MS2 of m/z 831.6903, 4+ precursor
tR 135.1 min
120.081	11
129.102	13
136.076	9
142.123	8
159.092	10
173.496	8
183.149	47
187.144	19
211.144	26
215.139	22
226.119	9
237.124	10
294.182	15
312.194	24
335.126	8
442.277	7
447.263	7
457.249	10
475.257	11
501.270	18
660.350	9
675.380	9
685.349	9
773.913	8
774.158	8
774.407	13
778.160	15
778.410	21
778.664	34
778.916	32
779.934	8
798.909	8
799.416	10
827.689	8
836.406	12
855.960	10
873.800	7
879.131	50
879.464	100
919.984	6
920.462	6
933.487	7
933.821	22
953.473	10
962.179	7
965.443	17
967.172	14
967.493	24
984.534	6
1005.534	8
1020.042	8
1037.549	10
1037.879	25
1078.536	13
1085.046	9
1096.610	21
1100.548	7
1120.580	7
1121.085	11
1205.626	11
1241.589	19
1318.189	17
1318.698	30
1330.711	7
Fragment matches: 675.380 [y_6], 836.406 [y_7 +C[Carboxymethyl]], 965.443 [y_8 +E], 1078.536 [y_9 +L], 1241.589 [y_10 +Y], 685.349 [y_11++ +K], 798.909 [y_14++ +GAV], 919.984 [y_16++ +EI], 1085.046 [y_19++ +MAK], 1120.580 [y_20++ +A], 1205.626 [y_22++ +GL], 1318.189 [y_24++ +PQ], 879.131 [y_24+++], 933.487 [y_25+++ +Y], 967.172 [y_26+++ +T], 778.160 [y_28++++ +PI], 215.139 [b_2 +LT], 312.194 [b_3 +P], 294.182 [b_3-H2O], 799.416 [b_15-NH3++], 855.960 [b_16-NH3++], 187.144 [a_2], 475.257 [PITY internal], 136.076 [imm Y], 778.410 [y_28++++ iso1], 778.664 [y_28++++ iso2], 778.916 [y_28++++ iso3], 879.464 [y_24+++ iso1], 1121.085 [y_20++ iso1], 1318.698 [y_24++ iso1]
Assignment: LTPITYPQGLAMAKEIGAVKYLEC[Carboxymethyl]SALTQR - 0.99
PTMs: carboxymethylation on C24
Formula: C148H243N37O45S2
Theoretical neutral mass: 3322.7305 Da
Precursor mass error: +0.5 ppm
Intensity explained: 58%
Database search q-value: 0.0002
Organism: Homo sapiens

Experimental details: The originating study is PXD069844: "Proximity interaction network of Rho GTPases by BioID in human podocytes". Source species: Homo sapiens. BioID proximity labelling in immortalized human podocytes with BirA-tagged RhoA, Rac1 and Cdc42 baits. Baits cover wild-type, nucleotide-free and constitutively active forms to map interactors of each nucleotide state. Conditions of this sample: material: immortalized podocytes, streptavidin pulldown; treatment: BioID bait Rac1; genotype: nucleotide-free mutant. The peptides result from digestion with trypsin. Instrument of acquisition: Orbitrap Fusion.